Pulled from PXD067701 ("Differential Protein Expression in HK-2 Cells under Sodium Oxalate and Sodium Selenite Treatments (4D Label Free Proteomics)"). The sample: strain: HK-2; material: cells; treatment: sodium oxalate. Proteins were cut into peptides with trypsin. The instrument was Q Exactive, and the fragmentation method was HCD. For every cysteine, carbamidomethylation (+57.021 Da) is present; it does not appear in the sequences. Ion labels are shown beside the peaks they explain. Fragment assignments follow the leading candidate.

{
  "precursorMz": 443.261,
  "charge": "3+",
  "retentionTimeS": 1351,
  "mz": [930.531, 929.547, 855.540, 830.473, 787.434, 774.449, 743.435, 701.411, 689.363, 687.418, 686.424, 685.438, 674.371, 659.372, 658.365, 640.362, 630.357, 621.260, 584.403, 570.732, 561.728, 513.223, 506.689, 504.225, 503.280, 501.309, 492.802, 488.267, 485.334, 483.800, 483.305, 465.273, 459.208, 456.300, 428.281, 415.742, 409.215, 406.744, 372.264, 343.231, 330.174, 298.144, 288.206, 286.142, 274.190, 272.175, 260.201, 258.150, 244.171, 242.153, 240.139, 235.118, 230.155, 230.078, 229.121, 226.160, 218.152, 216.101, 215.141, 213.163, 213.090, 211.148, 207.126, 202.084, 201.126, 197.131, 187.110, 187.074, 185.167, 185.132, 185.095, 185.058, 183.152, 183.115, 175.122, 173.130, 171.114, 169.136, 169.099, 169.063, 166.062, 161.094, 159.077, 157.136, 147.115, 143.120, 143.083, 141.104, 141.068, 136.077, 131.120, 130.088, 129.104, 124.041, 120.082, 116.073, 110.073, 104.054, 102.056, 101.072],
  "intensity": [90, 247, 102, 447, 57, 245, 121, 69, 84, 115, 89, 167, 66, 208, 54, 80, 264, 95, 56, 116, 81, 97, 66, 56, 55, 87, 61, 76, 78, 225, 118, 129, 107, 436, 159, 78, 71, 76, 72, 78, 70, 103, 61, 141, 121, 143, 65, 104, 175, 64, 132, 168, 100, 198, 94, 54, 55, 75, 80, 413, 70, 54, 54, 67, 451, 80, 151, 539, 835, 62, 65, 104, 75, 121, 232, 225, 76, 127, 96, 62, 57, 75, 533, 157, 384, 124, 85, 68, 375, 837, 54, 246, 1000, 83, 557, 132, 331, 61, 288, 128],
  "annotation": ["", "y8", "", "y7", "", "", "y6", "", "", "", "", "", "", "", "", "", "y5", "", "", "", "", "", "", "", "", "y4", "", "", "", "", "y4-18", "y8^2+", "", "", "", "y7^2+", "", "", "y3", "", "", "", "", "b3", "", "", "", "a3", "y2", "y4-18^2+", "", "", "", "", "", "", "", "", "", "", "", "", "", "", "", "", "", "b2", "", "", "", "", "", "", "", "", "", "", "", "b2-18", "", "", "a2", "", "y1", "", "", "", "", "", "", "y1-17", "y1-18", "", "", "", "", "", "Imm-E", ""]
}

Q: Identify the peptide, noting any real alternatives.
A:
1. GEVIVSIEEKPK: 99%

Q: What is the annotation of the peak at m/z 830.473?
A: At m/z 830.473 the ion is y7, which denotes the last 7 residues (SIEEKPK), charge 1+.

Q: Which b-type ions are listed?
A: b2 and b3.